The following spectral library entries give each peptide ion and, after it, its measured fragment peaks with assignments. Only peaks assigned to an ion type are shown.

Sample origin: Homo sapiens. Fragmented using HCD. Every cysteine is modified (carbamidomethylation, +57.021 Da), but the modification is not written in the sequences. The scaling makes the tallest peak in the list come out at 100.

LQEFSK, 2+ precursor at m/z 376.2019
120.081[8%] <immonium F>;129.102[15%] <y1-H2O+>;130.086[7%] <y1-NH3+>;147.112[14%] <y1+>;
207.113[3%] <int FS-CO>;214.155[2%] <a2+>;216.134[10%] <y2-H2O+>;225.123[15%] <b2-NH3+>;
230.114[1%] <int QE-CO>;234.144[37%] <y2+>;235.107[2%] <int FS>;240.098[3%] <int QE-H2O>;
242.149[21%] <b2+>;249.123[4%] <int EF-CO>;258.107[5%] <int QE>;277.117[4%] <int EF>;
310.654[8%] <y5-H2O++>;346.139[3%] <int EFS-H2O>;363.202[2%] <y3-H2O+>;364.152[1%] <int EFS>;
367.688[5%] <p-NH3++>;371.191[4%] <b3+>;381.212[29%] <y3+>;387.163[3%] <int QEF-H2O>;
405.176[5%] <int QEF>;492.246[35%] <y4-H2O+>;510.255[72%] <y4+>;620.303[24%] <y5-H2O+>;
621.287[100%] <y5-NH3+>;638.313[63%] <y5+>
Confidence in the match: 99%

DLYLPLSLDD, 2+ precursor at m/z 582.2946
116.035[5%] <y1-H2O+>;134.045[27%] <y1+>;136.076[88%] <immonium Y>;183.149[29%] <int LP-CO>;
201.123[100%] <a2+>;211.144[27%] <int LP>;229.118[79%] <b2+>;231.061[19%] <y2-H2O+>;
249.071[57%] <y2+>;249.159[7%] <int LY-CO>;277.153[8%] <int LY>;280.165[25%] <int PLS-H2O>;
298.175[31%] <int PLS>;316.150[14%] <int SLD>;362.154[2%] <y3+>;392.181[44%] <b3+>;
449.190[2%] <y4+>;505.265[7%] <b4+>;526.287[23%] <int PLSLD>;659.325[17%] <y6+>
Confidence in the match: 99%

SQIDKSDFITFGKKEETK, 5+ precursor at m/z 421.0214
120.081[92%] <immonium F>;129.102[51%] <y1-H2O+>;130.086[7%] <y1-NH3+>;147.113[13%] <y1+>;
186.124[11%] <int GK>;199.072[6%] <b2-NH3+>;216.098[44%] <b2+>;244.129[7%] <int DK>;
248.160[35%] <y2+>;322.847[6%] <y8+++>;350.133[5%] <int SDF>;356.529[9%] <y9+++>;
401.225[7%] <y7-H2O++>;410.232[40%] <y7++>;446.186[6%] <int DKSD>;474.760[9%] <y8-H2O++>;
478.229[5%] <int KSDF>;483.766[60%] <y8++>;488.236[5%] <y4-H2O+>;506.245[13%] <y4+>;
525.284[14%] <y9-H2O++>;534.290[100%] <y9++>;572.305[9%] <b5+>;590.832[17%] <y10++>;
591.641[19%] <y15+++>;634.339[21%] <y5+>;664.366[6%] <y11++>;664.865[7%] <y11++ iso1>;
765.394[11%] <y13++>;774.360[13%] <b7+>;801.445[5%] <y7-H2O+>;819.457[32%] <y7+>;
820.442[21%] <y14-H2O++>;921.432[12%] <b8+>;966.526[6%] <y8+>
Confidence in the match: 99%